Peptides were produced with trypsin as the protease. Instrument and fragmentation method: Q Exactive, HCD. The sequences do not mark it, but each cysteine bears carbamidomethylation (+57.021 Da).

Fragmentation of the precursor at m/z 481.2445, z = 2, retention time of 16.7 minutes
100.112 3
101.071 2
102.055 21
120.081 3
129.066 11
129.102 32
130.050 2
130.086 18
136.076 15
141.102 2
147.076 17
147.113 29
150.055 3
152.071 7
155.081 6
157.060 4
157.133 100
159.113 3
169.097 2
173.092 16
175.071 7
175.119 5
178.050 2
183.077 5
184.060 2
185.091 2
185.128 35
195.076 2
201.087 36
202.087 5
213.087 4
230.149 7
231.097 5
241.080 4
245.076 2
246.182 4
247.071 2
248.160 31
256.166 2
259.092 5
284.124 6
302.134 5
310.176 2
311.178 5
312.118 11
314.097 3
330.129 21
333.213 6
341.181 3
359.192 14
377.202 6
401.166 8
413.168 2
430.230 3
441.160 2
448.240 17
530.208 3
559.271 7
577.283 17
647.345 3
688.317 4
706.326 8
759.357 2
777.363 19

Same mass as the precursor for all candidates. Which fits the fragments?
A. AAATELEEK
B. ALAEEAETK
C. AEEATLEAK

The answer is B. b and y ions matched: 1 for A, 9 for B and 4 for C.

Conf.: 99%
Assignments: 102.055: E immonium, 129.102: y1-H2O, 130.086: y1-NH3, 147.113: y1, 157.133: a2, 173.092: int. AE-CO, 183.077: int. AE-H2O, 185.128: b2, 201.087: int. AE, 213.087: int. ET-H2O, 230.149: y2-H2O, 231.097: int. ET, 241.080: int. EE-H2O, 248.160: y2, 256.166: b3, 259.092: int. EE, 284.124: int. AET-H2O, 302.134: int. AET, 312.118: int. AEE-H2O, 330.129: int. AEE, 359.192: y3-H2O, 377.202: y3, 401.166: int. AEEA, 430.230: y4-H2O, 448.240: y4, 559.271: y5-H2O, 577.283: y5, 688.317: y6-H2O, 706.326: y6, 759.357: y7-H2O, 777.363: y7